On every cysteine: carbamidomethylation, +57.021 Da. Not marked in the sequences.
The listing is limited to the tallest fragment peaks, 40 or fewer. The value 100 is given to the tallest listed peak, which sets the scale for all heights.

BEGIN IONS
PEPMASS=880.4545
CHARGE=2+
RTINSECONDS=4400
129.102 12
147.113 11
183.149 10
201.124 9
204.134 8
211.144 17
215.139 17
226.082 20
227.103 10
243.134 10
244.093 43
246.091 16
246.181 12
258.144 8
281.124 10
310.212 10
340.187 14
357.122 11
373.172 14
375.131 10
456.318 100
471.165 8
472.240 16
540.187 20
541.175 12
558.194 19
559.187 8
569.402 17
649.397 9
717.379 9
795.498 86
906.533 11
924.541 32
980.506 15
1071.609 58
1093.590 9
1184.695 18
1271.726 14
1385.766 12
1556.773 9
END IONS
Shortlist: {"ENMNSLFEPELPLVK": 0.99}
Modified residues: none
Precursor error: +4.7 ppm
Bonds covered: 11 of 14
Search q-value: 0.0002
From protein: Amine oxidase (PSYICH_LOCUS12640, A0A9P0GFJ3)
Position in protein: 276-290
Species: Psylliodes chrysocephalus
Order taken from the database: E1-N2, P9-E10, P12-L13
Fragment annotation: 129.102 -> y1-H2O, 147.113 -> y1, 183.149 -> int LP-CO, 201.124 -> int SL, 211.144 -> int LP, 215.139 -> int EL-CO, 226.082 -> b2-H2O, 227.103 -> int EP, 243.134 -> int EL, 244.093 -> b2, 246.091 -> int NM, 246.181 -> y2, 310.212 -> int PLV, 340.187 -> int PEL, 357.122 -> b3-H2O, 375.131 -> b3, 456.318 -> y4, 471.165 -> b4-H2O, 558.194 -> b5-H2O, 559.187 -> b5-NH3, 569.402 -> y5, 649.397 -> int PELPLV, 795.498 -> y7, 906.533 -> y8-H2O, 924.541 -> y8, 1071.609 -> y9, 1184.695 -> y10, 1271.726 -> y11, 1385.766 -> y12

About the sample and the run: Organism: Psylliodes chrysocephalus. The sample: material: whole body, adult females (pool of 4). The peptides come from proteins digested with trypsin. The peptide ions were fragmented by HCD; the mass spectrometer was Q Exactive.